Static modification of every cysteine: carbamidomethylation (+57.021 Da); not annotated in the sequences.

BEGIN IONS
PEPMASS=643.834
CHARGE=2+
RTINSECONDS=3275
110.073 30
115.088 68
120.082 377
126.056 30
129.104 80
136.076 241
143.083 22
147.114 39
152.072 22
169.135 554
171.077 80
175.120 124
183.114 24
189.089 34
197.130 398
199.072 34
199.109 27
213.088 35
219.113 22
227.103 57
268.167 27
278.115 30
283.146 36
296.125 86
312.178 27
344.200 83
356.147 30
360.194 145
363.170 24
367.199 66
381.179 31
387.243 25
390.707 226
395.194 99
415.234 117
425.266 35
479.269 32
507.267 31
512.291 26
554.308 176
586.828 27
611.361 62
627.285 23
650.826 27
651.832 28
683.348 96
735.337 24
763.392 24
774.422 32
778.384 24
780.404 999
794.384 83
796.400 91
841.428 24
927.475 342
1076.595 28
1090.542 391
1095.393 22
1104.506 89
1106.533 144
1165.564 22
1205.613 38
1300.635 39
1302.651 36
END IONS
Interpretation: PVYFPEELHR (firm, 99%)
Modified residues: none | Monoisotopic mass: 1285.6455 Da | Backbone bonds with an ion: 8 of 9 | Organism: Homo sapiens | Precursor neutral mass: 1285.653 Da
Assignments: 780.404 y6; 169.135 a2; 197.130 b2; 1090.542 y8; 120.082 imm(F); 927.475 y7; 136.076 imm(Y); 390.707 y6²⁺; 554.308 y4; 360.194 b3; 175.120 y1; 683.348 y5; 227.103 internal PE; 425.266 y3; 479.269 a4; 507.267 b4; 110.073 imm(H); 356.147 internal PEE; 312.178 y2; 199.109 internal PE-CO

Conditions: Sample species: Homo sapiens. Fragmented by HCD.